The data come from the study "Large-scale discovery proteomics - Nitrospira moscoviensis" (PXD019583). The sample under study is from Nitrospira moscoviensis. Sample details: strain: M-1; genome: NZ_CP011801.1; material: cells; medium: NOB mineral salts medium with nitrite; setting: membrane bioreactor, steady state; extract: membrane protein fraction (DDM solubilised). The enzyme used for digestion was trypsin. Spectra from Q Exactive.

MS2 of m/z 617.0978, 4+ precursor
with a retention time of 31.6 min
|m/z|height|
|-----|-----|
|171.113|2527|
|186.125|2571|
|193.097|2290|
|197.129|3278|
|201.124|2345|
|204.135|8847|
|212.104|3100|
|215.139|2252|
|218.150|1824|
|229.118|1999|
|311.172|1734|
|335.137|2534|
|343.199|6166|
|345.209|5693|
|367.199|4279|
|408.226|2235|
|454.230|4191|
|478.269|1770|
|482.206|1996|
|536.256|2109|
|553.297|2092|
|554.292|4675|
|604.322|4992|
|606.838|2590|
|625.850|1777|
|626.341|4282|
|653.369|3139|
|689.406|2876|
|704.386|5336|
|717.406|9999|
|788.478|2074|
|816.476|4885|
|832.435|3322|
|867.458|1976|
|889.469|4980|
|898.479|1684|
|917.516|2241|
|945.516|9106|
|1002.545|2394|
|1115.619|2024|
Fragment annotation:
204.135  y(2)+ +GK
367.199  y(3)+ +Y
454.230  y(4)+ +S
553.297  y(5)+ +V
626.341  y(12)++
704.386  y(14)++ +GV
171.113  b(2)+ +AV
604.322  b(5)+ +RNY
717.406  b(6)+ +L
816.476  b(7)+ +V
945.516  b(8)+ +E
1115.619  b(10)+ +LG
186.125  y(2)-H2O+
689.406  a(6)+
788.478  a(7)+
201.124  int. LS
229.118  int. VE
Leading candidate: AVRNYLVELGVGAN(deam)RLSVVSYGK
P(correct): 0.80
Alternatives: AVRNYLVELGVGANRLSVVSYGK at M+1 - 0.05
Either deamidation, or the instrument picked a heavier isotope.
Protein: Peptidoglycan-associated protein (pal, A0A0K2GHI3) | Residues: 197-219 | Protein's organism: Nitrospira moscoviensis